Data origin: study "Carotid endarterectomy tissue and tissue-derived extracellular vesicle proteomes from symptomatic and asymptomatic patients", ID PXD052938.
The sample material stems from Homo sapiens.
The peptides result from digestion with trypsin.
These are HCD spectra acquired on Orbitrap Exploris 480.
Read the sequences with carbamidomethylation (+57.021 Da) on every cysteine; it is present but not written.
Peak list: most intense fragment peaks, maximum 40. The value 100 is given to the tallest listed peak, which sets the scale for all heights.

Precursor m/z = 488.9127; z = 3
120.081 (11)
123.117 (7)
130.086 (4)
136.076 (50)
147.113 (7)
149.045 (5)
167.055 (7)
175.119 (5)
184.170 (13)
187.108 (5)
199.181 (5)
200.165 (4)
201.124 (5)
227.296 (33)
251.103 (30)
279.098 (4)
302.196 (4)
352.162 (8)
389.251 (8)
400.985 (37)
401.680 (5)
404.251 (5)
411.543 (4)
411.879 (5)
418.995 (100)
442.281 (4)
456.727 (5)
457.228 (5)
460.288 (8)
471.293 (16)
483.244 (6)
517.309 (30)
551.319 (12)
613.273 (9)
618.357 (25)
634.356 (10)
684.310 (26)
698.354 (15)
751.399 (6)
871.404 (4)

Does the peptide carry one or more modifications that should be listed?
No.

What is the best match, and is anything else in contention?
DVHFNAYTGATIR (confident)

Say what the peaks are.
  120.081 imm(F)
  136.076 imm(Y)
  175.119 y1
  187.108 a2
  352.162 b3
  389.251 y3
  442.281 y4-H2O
  460.288 y4
  517.309 y5
  613.273 b5
  618.357 y6
  684.310 b6